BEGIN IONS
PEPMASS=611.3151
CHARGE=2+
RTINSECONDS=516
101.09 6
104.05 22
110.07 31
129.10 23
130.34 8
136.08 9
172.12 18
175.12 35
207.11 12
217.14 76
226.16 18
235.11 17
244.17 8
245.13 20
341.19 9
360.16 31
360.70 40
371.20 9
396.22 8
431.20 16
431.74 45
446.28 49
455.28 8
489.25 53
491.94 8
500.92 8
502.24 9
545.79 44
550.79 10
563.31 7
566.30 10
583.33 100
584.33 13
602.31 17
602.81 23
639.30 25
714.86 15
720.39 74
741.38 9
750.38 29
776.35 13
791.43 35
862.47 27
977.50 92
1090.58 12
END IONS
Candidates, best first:
1. MLDAAHHGTLR | 0.99
Mass error: +5.9 ppm
Matched intensity: 79%
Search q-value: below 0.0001
Peak annotations: 104.05 M immonium | 110.07 H immonium | 175.12 y1 | 217.14 a2 | 245.13 b2 | 360.16 b3 | 360.70 y6²⁺ | 371.20 int. LDAA | 396.22 y7²⁺ | 431.20 b4 | 431.74 y8²⁺ | 446.28 y4 | 489.25 y9²⁺ | 502.24 b5 | 545.79 y10²⁺ | 583.33 y5 | 602.31 p-H2O²⁺ | 602.81 p-NH3²⁺ | 639.30 b6 | 720.39 y6 | 776.35 b7 | 791.43 y7 | 862.47 y8 | 977.50 y9 | 1090.58 y10

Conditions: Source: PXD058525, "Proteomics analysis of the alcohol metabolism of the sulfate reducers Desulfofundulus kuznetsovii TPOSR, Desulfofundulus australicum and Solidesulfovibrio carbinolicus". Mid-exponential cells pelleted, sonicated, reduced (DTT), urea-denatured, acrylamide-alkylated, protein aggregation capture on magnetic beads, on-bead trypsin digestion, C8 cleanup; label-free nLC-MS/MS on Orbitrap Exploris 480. Sample conditions: material: cells; genotype: wild type; treatment: electron donor: ethanol; dose: 20 mM; medium: sulfate basal medium with cobalt and vitamin B12; time: mid-exponential phase. Digestion: trypsin. Instrument: Orbitrap Exploris 480 (fragmentation by HCD).